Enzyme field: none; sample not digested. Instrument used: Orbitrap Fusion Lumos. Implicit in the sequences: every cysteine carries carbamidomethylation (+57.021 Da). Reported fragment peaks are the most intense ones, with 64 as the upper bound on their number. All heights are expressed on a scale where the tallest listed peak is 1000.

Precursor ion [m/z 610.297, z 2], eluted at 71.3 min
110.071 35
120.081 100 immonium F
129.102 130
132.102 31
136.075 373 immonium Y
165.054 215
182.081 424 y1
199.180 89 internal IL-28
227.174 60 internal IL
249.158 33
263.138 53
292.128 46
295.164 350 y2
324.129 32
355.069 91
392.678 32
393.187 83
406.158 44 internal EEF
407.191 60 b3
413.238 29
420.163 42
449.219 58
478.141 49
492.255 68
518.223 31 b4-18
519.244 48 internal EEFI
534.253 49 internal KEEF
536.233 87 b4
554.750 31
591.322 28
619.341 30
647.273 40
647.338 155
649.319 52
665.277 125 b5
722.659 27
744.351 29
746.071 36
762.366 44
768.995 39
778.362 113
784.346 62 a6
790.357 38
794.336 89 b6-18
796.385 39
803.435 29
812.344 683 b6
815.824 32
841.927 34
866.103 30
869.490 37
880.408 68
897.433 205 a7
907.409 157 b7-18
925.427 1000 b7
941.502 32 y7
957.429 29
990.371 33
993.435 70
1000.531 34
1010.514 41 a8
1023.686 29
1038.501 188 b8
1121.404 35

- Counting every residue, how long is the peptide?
  Length: 9 residues.

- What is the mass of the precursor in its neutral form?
  From (m/z − 1.00728) × 2 we get 1218.579 Da.

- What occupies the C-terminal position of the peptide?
  Y, tyrosine.

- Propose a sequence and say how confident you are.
  YDKEEFILY (99%)